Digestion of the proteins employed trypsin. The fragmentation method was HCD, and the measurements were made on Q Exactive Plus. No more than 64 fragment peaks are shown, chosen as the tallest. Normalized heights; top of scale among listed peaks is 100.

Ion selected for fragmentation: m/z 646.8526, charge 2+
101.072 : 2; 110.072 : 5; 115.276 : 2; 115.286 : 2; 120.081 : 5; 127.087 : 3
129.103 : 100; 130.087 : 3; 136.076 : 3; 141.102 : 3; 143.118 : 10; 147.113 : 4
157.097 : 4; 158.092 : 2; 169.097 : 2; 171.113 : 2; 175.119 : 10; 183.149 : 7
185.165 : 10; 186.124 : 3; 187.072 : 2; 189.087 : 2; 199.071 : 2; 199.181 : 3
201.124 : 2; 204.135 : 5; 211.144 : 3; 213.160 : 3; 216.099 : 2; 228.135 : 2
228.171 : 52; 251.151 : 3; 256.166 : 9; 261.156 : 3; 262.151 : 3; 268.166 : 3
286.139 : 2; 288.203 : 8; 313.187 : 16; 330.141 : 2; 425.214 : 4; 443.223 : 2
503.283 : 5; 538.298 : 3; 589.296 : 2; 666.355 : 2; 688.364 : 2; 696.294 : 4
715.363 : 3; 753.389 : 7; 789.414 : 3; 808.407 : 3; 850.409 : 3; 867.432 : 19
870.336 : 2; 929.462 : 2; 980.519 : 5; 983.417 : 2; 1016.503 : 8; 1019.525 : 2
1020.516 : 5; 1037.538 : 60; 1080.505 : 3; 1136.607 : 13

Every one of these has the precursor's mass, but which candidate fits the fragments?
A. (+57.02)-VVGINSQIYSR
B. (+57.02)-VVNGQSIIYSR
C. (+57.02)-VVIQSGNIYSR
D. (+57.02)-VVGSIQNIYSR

Answer: A
The number of matched b and y ions is 13 for A, 8 for B, 8 for C and 10 for D.

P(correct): 85%
Peak identities: Imm-Q 101.07 | a1 129.10 | Imm-Y 136.08 | internal GI-CO 143.12 | b1 157.10 | y1-NH3 158.09 | internal GI 171.11 | y1 175.12 | internal SQ 216.10 | internal IN 228.14 | a2 228.17 | b2 256.17 | y2 262.15 | b3 313.19 | internal NSQ 330.14 | y3 425.21 | internal INSQ 443.22 | y4 538.30 | y5 666.36 | y6 753.39 | y7-NH3 850.41 | y7 867.43 | y8 980.52 | y9-H2O 1019.53 | y9-NH3 1020.52 | y9 1037.54 | y10 1136.61